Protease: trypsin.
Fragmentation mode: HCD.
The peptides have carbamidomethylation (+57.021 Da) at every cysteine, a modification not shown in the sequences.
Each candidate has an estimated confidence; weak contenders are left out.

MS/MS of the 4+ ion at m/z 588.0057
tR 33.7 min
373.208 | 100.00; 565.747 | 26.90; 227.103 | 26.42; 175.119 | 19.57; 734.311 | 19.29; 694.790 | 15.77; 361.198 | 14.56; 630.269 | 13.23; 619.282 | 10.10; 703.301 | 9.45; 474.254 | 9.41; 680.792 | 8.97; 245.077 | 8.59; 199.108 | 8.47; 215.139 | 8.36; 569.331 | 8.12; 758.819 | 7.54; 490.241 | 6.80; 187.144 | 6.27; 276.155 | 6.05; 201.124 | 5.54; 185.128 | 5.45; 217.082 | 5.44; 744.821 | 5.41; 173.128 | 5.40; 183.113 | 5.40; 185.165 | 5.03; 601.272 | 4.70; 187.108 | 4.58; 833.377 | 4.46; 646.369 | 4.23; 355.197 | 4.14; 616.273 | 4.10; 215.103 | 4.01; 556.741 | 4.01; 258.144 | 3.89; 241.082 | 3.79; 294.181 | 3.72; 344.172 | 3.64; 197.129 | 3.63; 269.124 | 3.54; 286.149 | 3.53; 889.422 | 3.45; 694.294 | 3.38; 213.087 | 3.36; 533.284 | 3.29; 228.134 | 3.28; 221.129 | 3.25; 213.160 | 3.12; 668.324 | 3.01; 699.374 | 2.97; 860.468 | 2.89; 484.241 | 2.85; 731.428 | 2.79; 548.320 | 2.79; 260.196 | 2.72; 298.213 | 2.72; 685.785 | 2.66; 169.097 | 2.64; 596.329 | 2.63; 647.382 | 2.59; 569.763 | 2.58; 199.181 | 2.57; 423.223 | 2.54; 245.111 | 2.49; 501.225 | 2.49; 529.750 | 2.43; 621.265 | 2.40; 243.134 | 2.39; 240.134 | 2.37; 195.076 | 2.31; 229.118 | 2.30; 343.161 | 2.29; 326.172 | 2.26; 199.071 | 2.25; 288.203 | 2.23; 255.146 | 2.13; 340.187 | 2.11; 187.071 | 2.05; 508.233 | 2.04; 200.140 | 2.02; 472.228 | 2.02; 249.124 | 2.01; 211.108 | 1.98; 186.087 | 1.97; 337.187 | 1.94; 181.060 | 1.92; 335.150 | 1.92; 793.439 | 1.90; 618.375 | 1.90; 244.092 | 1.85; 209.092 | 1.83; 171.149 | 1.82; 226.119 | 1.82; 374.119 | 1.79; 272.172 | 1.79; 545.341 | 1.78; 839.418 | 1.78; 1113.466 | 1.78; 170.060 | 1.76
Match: ERWEREEDEEQVDEEWR (firm, 99%)
Modifications: none
Theoretical neutral mass: 2347.9941 Da
Error: -0.2 ppm
Matched intensity: 30%
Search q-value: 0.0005
Neutral mass: 2347.994 Da
Ions assigned: y1 175.12; b2-NH3 269.12; b2 286.15; int QVD 343.16; y2-NH3 344.17; y2 361.20; int EED 374.12; b3 472.23; y3 490.24; b7^2 508.23; b8-H2O^2 556.74; b8^2 565.75; b4 601.27; y4 619.28; b9-H2O^2 621.27; b9^2 630.27; b10-H2O^2 685.79; b10^2 694.79; y5 734.31; b11^2 758.82; y6 833.38; b8-NH3 1113.47